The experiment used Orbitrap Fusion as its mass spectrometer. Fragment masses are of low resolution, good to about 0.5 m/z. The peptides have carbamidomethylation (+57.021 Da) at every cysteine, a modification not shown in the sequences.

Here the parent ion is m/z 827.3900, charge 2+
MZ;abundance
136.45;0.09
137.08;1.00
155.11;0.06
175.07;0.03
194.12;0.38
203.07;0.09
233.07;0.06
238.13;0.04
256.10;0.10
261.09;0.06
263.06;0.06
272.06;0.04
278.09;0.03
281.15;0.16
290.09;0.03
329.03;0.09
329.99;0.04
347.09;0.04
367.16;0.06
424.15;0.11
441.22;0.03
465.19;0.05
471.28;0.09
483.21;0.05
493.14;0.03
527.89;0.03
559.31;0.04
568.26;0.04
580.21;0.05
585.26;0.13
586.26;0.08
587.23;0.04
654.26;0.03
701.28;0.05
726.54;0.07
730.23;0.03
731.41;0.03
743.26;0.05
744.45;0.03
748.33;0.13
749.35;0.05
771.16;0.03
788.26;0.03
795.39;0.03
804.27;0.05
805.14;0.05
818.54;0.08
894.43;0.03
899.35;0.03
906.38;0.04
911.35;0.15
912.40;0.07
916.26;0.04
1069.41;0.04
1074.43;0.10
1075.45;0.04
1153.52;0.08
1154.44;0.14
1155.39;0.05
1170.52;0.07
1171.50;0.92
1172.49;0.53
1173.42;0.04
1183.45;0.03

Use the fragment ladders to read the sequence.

Precursor m/z = 827.3900, charge = 2+, neutral mass = 1652.765 Da.

Series: y; read from: C-terminus; start: water plus a proton (19.018):
y 155.11: +136.09 = an unassigned stretch
y 256.10: +100.99 = T
y 471.28: +215.18 = a gap (could be K/Q + S, or N + T, in either order)
y 585.26: +113.98 = N
y 748.33: +163.07 = Y
y 911.35: +163.02 = Y
y 1074.43: +163.08 = Y
y 1171.50: +97.07 = P
Whole peptide (MH+) minus the last y ion: 482.27 = an unassigned stretch

b ladder as read from the N-terminus, with a proton (1.007) as the base:
b2 203.07: +202.06 = a gap (could be A + M, or D + S, or T + T, in either order)
b3 290.09: +87.02 = S
b4 347.09: +57.00 = G
b 483.21: +136.12 = an unassigned stretch
b 580.21: +97.00 = P
b 743.26: +163.05 = Y
b 906.38: +163.12 = Y
b 1069.41: +163.03 = Y
b 1183.45: +114.04 = N

Partial sequence: {202.06}SG{136.12}PYYYN{215.18}T{136.09}.

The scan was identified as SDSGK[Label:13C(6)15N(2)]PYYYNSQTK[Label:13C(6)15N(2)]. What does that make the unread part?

The gap of 202.06 is SD, calculated 202.059.
The gap of 136.12 is K[Label:13C(6)15N(2)], calculated 136.109.
The gap of 215.18 is SQ, calculated 215.091.
The gap of 136.09 is K[Label:13C(6)15N(2)], calculated 136.109.
The whole peptide comes to 1652.765 Da, against 1652.765 measured.

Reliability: confident
Peak identities:
- y1, 155.11
- y2, 256.10
- y4, 471.28
- y5, 585.26
- y6, 748.33
- y7, 911.35
- y8, 1074.43
- y9, 1171.50
- y10^2+, 654.26
- b2, 203.07
- b3, 290.09
- b4, 347.09
- b5, 483.21
- b6, 580.21
- b7, 743.26
- b8, 906.38
- b9, 1069.41
- b10, 1183.45
- y1-H2O, 137.08
- y2-H2O, 238.13
- y3-NH3, 367.16
- y5-NH3, 568.26
- y6-H2O, 730.23
- y7-NH3, 894.43
- y9-H2O, 1153.52
- y9-NH3, 1154.44
- b3-H2O, 272.06
- b4-H2O, 329.03
- b5-H2O, 465.19
- a2, 175.07
- precursor-H2O^2+, 818.54
- b7 isotope, 744.45
- y6 isotope, 749.35
- y7 isotope, 912.40
- y8 isotope, 1075.45
- y9-NH3 isotope, 1155.39
- y9 isotope, 1172.49